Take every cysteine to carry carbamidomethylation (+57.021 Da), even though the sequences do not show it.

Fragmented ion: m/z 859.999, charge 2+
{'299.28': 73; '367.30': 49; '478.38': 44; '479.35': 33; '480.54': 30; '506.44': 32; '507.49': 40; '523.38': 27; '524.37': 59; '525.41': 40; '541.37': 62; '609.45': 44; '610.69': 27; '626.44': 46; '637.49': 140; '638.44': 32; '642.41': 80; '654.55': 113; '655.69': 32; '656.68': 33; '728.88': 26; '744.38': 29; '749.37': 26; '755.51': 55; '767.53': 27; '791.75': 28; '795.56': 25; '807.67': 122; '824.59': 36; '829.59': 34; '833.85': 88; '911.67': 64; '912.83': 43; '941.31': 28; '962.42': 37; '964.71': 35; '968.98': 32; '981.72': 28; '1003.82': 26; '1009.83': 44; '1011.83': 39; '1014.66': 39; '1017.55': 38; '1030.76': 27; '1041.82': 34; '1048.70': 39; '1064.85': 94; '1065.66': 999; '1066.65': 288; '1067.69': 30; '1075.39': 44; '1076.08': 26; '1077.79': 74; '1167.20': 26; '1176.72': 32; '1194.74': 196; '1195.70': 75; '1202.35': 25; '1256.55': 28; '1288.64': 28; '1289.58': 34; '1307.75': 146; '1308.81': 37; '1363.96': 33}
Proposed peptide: LNALLEPGGVLTINER(+10) (99%)
Modifications: a heavy SILAC label on R16 | Formula: C69[13C]6H129N17[15N]4O24 | Explained intensity: 63% | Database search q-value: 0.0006 | Protein: Midasin (Mdn1, A2ANY6) | Species: Mus musculus | Neutral mass: 1717.983 Da
Matched peaks:
y10 1065.66
y10 isotope 1066.65
y11 1194.74
y12 1307.75
b6-17 637.49
b6 or y12^2 654.55
y5 642.41
y11 isotope 1195.70
b11 1077.79
b3 299.28
y8 911.67
y4 541.37
y6 755.51
a6 626.44
y8 isotope 912.83
b5-18 507.49
y10-17 1048.70
y12 isotope 1308.81
b10 964.71
y11-18 1176.72
b6-17 isotope 638.44
y4-18 523.38

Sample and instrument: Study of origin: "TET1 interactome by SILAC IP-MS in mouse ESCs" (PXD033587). organism=Mus musculus. Sample details: material: embryonic stem cells; silac mix: empty vector IP (light) vs Tet1 FLAG IP (heavy). Proteins were proteolysed with trypsin. Which instrument and fragmentation? LTQ Orbitrap Velos and CID. Fragment masses are of low resolution, good to about 0.5 m/z.